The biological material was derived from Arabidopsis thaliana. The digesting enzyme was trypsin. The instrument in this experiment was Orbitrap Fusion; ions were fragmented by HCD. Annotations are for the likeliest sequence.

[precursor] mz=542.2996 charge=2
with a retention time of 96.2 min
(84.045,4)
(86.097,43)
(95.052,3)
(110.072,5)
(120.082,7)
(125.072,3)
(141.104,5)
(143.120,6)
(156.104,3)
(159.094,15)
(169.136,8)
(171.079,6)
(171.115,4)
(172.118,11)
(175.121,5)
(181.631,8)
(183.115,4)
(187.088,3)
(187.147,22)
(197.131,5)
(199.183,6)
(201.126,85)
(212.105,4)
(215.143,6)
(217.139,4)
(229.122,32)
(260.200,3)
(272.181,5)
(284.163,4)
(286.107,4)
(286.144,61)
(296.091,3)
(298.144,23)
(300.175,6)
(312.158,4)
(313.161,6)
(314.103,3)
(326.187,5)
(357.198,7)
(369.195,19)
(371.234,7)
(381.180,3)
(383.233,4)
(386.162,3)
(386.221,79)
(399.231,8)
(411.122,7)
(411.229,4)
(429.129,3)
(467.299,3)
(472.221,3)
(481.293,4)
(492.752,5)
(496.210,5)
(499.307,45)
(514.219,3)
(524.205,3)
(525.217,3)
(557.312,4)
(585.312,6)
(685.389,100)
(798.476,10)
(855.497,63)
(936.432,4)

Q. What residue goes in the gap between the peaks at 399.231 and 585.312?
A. The match is tryptophan (W): gap 186.081, residue mass 186.079.

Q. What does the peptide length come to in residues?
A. Length: 10 residues.

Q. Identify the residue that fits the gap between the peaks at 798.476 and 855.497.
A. The residue mass of glycine (G) is 57.021, which matches the gap of 57.021.

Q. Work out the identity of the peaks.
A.
* 86.10 = imm L/I
* 143.12 = internal IG-CO
* 159.09 = imm W
* 171.12 = internal IG
* 175.12 = y1
* 201.13 = a2
* 212.11 = internal PGG
* 229.12 = b2
* 272.18 = internal LW-CO
* 286.14 = b3
* 300.18 = internal LW
* 357.20 = internal GLW
* 369.20 = y4-NH3
* 371.23 = a4
* 386.22 = y4
* 399.23 = b4
* 499.31 = y5
* 585.31 = b5
* 685.39 = y6
* 798.48 = y7
* 855.50 = y8

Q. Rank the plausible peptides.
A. DIGLWLPGGR (confidence 0.99)

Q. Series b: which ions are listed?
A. b2, b3, b4 and b5.

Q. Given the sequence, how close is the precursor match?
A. From the calculated m/z, 542.3009, an error of -2.4 ppm follows.